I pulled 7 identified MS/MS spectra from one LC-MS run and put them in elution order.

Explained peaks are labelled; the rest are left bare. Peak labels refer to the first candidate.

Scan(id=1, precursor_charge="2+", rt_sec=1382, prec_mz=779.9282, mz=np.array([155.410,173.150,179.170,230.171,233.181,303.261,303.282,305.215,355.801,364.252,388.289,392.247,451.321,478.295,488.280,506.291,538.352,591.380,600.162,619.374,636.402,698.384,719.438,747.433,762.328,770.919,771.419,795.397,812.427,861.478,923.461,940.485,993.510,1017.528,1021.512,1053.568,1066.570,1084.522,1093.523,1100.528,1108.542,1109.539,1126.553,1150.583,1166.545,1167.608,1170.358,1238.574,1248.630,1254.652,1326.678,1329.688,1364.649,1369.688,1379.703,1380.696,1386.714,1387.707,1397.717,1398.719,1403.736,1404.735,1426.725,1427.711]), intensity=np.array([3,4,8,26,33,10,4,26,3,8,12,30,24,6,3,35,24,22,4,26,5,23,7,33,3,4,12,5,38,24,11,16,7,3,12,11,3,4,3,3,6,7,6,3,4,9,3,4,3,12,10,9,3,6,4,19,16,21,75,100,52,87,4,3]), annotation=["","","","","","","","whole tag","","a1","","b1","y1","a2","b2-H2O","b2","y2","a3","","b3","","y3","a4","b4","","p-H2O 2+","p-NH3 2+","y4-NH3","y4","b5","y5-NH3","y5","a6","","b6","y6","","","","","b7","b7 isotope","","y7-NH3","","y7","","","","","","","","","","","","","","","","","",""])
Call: (+304.21)-SNLQNC(+57.02)SK(+304.21) (prob. 99%)

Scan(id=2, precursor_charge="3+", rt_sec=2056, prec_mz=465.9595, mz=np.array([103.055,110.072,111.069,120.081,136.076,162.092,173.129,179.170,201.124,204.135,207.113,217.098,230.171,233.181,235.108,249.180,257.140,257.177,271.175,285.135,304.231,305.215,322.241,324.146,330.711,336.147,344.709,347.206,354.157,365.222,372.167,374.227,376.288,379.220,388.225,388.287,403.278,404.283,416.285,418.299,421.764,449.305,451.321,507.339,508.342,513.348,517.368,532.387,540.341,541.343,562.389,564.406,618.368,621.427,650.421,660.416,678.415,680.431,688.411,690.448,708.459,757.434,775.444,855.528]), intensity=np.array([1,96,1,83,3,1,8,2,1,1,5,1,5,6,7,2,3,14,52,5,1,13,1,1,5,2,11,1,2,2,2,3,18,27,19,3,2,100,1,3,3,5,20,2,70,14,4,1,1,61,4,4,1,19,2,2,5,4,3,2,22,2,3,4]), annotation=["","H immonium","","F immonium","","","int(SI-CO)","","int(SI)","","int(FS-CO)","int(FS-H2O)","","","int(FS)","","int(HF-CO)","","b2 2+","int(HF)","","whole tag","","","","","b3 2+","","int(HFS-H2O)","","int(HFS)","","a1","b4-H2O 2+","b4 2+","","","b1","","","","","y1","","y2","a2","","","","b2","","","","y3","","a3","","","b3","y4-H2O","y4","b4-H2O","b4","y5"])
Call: (+304.21)-VHFSIGK(+304.21) (prob. 99%)

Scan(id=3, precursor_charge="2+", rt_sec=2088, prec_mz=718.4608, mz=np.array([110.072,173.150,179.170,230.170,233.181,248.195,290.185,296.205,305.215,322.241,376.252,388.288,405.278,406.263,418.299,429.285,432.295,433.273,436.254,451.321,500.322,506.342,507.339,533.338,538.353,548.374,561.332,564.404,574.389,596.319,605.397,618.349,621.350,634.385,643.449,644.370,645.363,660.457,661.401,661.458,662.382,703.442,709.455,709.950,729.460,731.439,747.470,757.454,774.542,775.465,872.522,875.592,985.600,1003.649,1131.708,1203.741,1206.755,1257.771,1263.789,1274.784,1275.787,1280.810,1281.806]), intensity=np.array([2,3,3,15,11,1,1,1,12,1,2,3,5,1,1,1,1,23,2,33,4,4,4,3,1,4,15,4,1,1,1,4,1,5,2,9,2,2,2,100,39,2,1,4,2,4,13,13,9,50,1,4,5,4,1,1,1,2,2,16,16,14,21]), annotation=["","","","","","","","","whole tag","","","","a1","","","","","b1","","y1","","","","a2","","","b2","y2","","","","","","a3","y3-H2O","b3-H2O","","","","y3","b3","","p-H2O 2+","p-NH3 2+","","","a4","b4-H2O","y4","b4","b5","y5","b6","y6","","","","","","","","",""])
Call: (+304.21)-QQTIPLK(+304.21) (prob. 99%)

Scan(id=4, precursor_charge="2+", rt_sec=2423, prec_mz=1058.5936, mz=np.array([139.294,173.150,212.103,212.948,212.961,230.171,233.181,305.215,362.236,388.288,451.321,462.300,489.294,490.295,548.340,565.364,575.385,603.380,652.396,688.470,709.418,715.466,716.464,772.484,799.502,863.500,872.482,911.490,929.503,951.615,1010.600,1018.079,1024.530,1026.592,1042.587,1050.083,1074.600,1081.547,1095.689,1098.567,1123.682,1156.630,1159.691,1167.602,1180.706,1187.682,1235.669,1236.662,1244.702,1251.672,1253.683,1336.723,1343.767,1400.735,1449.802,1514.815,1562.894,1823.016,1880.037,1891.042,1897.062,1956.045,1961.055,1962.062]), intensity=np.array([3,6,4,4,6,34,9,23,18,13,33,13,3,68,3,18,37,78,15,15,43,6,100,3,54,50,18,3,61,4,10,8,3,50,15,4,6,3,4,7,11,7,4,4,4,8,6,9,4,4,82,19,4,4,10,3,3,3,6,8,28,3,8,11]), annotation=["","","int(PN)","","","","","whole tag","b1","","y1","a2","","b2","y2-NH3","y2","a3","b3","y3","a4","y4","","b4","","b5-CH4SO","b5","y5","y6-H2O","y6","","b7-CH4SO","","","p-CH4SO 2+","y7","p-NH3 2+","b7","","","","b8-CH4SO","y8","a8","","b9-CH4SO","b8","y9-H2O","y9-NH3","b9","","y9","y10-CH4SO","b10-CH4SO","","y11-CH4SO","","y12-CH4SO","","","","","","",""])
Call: (+304.21)-GQILM(+15.99)PNIGYGSNK(+304.21) (prob. 99%)

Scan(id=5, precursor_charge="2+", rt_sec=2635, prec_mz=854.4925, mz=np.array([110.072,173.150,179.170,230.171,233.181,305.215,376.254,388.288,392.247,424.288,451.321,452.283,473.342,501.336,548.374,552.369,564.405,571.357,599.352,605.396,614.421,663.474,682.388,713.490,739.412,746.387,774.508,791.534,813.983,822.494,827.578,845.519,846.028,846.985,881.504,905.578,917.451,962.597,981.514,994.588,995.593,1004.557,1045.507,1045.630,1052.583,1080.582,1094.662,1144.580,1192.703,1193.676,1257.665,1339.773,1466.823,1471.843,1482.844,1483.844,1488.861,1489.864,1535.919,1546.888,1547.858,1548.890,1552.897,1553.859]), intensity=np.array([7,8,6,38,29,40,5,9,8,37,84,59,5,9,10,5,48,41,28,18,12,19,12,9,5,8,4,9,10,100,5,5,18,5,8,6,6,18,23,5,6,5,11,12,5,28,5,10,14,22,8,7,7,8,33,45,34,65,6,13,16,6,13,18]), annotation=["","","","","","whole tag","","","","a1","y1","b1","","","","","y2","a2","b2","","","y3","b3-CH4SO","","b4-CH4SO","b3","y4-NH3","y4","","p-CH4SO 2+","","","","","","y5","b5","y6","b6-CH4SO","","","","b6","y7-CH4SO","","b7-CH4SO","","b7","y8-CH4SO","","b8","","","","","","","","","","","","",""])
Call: (+304.21)-FFM(+15.99)GNQVLK(+304.21) (prob. 99%)

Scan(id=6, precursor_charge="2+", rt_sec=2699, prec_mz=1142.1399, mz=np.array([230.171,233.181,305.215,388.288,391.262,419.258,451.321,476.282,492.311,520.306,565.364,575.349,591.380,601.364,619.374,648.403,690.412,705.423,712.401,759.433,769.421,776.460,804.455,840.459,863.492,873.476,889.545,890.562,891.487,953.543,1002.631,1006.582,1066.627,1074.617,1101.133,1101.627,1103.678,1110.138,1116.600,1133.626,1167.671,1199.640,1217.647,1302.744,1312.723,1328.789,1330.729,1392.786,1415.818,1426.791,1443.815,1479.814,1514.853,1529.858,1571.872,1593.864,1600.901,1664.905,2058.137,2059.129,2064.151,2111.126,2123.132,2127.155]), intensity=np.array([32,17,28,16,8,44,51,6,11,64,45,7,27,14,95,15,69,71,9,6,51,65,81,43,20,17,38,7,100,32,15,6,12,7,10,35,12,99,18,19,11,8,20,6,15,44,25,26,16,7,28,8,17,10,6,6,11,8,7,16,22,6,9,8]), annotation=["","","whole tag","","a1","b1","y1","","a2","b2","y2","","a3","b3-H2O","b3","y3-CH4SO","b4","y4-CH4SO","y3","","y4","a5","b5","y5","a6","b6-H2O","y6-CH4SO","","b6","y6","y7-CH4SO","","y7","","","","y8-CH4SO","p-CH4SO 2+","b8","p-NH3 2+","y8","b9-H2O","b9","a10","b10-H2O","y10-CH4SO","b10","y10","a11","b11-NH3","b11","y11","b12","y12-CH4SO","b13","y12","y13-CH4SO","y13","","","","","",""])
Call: (+304.21)-NTVANSPQTLLAGM(+15.99)NK(+304.21) (prob. 99%)

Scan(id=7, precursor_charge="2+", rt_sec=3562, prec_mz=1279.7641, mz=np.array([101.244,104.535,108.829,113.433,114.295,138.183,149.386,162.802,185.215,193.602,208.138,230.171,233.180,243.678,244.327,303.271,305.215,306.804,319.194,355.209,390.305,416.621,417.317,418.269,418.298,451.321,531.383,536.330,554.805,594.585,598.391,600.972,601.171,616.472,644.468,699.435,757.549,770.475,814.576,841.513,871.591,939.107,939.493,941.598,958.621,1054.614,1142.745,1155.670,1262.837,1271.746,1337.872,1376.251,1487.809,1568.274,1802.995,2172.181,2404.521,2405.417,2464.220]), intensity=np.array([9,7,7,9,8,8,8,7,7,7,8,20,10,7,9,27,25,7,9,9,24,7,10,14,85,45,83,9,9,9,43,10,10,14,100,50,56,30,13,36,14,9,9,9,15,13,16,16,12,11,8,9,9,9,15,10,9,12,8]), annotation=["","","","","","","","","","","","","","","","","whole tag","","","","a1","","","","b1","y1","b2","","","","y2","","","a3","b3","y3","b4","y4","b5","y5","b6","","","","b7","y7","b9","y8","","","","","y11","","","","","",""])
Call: (+304.21)-ILIIGGSIANFTNVAATFK(+304.21) (prob. 99%)

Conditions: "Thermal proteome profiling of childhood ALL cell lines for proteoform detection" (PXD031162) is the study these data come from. Taxon: Homo sapiens. Cells heated 3 min at 8 temperatures (41–63 °C), freeze-thaw lysis, soluble fraction digested with Lys-C/trypsin, TMTpro 16-plex labeled (two cell lines per set), HiRIEF fractionation (pI 3-10), nanoLC C18 on Q Exactive HF, DDA top5 HCD. Experimental condition: material: cells; health: childhood B cell precursor acute lymphoblastic leukemia; extract: soluble protein after heat treatment; fraction: 57. Digestion protease: trypsin. Tandem mass spectra were obtained on Q Exactive HF by means of HCD fragmentation.